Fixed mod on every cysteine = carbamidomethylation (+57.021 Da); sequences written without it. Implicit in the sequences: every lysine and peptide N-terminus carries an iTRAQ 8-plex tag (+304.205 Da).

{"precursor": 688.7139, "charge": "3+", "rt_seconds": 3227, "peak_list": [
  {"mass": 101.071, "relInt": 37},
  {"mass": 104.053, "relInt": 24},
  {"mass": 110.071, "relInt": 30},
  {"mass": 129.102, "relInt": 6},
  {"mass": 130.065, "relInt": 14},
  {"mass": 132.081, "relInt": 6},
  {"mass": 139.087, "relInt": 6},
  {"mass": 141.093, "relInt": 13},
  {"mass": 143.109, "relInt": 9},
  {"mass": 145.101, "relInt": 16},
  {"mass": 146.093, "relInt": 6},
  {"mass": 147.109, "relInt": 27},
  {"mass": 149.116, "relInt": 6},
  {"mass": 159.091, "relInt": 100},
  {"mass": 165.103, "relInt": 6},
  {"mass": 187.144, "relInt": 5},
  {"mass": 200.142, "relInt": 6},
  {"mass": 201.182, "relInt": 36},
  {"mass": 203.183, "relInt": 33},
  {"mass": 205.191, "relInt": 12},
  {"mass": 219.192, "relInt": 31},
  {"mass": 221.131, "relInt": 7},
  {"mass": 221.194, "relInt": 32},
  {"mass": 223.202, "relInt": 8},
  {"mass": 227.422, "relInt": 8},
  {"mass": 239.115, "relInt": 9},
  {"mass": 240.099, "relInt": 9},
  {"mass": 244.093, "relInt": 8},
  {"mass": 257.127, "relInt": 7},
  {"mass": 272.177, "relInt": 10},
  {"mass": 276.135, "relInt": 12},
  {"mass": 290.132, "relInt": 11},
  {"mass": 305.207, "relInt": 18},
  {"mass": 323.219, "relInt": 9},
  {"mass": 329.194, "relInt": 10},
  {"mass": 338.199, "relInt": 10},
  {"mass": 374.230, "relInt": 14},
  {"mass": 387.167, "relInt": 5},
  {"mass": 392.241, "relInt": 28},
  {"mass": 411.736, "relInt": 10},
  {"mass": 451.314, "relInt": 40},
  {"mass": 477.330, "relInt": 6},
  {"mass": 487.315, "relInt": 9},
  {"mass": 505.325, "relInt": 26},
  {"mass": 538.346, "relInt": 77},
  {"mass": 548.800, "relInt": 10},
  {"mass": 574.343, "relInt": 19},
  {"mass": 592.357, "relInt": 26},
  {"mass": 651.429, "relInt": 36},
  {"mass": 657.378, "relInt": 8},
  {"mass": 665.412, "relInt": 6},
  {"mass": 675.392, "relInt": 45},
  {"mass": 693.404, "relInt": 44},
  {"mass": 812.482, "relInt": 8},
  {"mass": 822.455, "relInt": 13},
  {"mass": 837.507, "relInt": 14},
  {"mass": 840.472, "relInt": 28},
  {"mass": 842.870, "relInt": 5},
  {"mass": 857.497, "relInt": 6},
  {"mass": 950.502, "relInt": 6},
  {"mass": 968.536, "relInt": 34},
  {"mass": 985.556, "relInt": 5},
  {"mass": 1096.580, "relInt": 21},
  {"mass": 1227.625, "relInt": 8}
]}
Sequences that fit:
  SLSTFQQMWISK | confident
Modifications: only the fixed ones
Chemical formula: C80[13C]14H150N22[15N]2O25S
Calculated monoisotopic mass: 2063.1335 Da
Precursor error: -6.6 ppm
Intensity explained: 55%
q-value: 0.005
Neutral mass: 2063.120 Da
Stretches of unproven order: none
Labelled peaks: Q immonium = 101.071, M immonium = 104.053, W immonium = 159.091, b1 = 392.241, y1 = 451.314, a2 = 477.330, b2-H2O = 487.315, b2 = 505.325, y2 = 538.346, b3-H2O = 574.343, b3 = 592.357, y3 = 651.429, a4 = 665.412, b4-H2O = 675.392, b4 = 693.404, b5-H2O = 822.455, y4 = 837.507, b5 = 840.472, b6 = 968.536, b7 = 1096.580, b8 = 1227.625

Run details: The sample analysed here came from Capra hircus. Recorded for this sample: strain: Anhui white goat; material: ovary; itraq mix: prepubertal and pubertal ovaries. Digestion enzyme: trypsin. Spectra were acquired on Q Exactive HF.